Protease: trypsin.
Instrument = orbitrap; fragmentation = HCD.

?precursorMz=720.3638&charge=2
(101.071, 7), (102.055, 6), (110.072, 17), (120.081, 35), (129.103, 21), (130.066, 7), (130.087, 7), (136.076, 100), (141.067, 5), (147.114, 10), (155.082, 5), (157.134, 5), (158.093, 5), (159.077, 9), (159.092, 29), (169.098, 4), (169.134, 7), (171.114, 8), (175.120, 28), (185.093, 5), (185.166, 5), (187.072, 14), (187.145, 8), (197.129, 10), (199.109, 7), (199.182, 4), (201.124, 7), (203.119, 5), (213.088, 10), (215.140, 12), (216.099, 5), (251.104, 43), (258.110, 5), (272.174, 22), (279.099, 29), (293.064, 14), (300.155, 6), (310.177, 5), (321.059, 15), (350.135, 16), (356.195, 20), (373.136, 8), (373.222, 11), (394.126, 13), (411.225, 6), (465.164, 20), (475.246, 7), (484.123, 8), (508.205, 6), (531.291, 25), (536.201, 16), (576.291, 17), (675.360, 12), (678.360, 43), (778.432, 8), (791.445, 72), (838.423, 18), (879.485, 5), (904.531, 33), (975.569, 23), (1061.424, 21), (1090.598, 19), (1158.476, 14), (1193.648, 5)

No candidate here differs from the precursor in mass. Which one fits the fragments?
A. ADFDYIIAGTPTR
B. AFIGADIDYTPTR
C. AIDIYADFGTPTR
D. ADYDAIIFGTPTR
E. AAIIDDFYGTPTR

Selected: D, ADYDAIIFGTPTR. Number of matched b and y ions: 4 for A, 2 for B, 5 for C, 12 for D and 3 for E.

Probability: 99%
Fragment annotation: 175.120 y1+; 373.222 y3+; 531.291 y5+; 678.360 y6+; 791.445 y7+; 904.531 y8+; 975.569 y9+; 1090.598 y10+; 187.072 b2+; 350.135 b3+; 465.164 b4+; 536.201 b5+; 158.093 y1-NH3+; 356.195 y3-NH3+; 159.077 a2+; 508.205 a5+; 171.114 TP-CO internal; 199.109 TP internal; 251.104 DY-CO internal; 279.099 DY internal; 300.155 DAI internal; 394.126 DYD internal; 120.081 imm F; 136.076 imm Y